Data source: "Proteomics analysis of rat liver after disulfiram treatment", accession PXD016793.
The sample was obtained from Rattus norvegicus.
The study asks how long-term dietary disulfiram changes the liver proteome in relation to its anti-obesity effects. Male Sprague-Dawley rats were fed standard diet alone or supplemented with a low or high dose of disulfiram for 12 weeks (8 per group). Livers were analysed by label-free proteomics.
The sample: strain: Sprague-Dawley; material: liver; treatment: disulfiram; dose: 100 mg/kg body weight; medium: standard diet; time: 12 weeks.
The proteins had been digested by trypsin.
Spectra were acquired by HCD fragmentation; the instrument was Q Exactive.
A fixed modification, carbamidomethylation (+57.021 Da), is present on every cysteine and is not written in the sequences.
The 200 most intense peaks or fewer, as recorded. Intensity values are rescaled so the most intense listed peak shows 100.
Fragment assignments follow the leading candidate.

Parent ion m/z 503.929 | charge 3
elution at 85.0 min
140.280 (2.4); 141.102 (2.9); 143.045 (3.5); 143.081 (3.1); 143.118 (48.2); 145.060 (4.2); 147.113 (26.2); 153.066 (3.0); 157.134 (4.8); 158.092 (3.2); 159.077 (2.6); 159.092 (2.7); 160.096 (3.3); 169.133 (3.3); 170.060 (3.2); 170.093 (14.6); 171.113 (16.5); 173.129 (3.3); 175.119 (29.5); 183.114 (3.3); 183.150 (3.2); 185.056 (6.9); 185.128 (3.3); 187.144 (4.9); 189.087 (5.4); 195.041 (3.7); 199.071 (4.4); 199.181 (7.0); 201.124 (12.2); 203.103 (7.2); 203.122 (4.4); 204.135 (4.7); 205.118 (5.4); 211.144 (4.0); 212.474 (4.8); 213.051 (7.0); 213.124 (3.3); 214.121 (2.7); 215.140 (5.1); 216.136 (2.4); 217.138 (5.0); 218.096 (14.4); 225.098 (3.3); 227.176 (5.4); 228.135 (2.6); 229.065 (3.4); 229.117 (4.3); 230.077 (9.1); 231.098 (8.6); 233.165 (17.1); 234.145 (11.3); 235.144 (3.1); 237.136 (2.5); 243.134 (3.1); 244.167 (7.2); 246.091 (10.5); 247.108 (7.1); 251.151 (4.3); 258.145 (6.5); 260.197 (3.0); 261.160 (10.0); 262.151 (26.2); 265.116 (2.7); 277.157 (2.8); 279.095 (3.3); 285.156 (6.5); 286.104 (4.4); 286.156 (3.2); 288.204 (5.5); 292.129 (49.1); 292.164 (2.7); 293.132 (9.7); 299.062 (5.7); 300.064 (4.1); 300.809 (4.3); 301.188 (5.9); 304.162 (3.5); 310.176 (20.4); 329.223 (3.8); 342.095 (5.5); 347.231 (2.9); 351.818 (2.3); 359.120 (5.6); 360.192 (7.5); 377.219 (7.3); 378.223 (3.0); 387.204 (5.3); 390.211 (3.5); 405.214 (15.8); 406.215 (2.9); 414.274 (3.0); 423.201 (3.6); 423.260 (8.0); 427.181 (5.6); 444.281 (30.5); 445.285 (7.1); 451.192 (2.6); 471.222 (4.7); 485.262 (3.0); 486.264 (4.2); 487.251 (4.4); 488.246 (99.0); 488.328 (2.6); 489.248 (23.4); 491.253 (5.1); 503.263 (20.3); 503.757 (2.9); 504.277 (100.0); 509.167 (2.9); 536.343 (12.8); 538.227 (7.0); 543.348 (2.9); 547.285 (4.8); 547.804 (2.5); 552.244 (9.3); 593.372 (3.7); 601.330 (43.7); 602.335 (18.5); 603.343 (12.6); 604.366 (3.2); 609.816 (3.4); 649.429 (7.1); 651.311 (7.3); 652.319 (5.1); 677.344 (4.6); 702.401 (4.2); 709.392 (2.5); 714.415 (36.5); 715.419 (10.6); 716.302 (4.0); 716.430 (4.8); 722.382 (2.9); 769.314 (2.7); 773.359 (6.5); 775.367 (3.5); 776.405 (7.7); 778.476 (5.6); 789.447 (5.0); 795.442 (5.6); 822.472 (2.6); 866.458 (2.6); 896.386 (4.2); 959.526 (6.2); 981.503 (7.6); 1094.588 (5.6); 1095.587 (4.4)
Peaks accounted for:
147.113  y1
234.145  y2
347.231  y3
444.281  y4
543.348  y5
795.442  y7
981.503  y9
491.253  y9²⁺
1094.588  y10
171.113  b2
285.156  b3
216.136  y2-H2O
143.118  a2
445.285  y4 M+1
1095.587  y10 M+1
Best hit: AVNMLDADHVPLSK [almost certain]
Modifications: none; Chemical formula: C65H108N18O21S; Bond coverage: 10 of 13; Protein: Plakophilin-2 (Pkp2, F1M7L9); Residues: 325-338; Taxon: Rattus norvegicus; Neutral mass: 1508.765 Da; Residues whose order the peaks leave open: A1-V2, D6-A7, D8-H9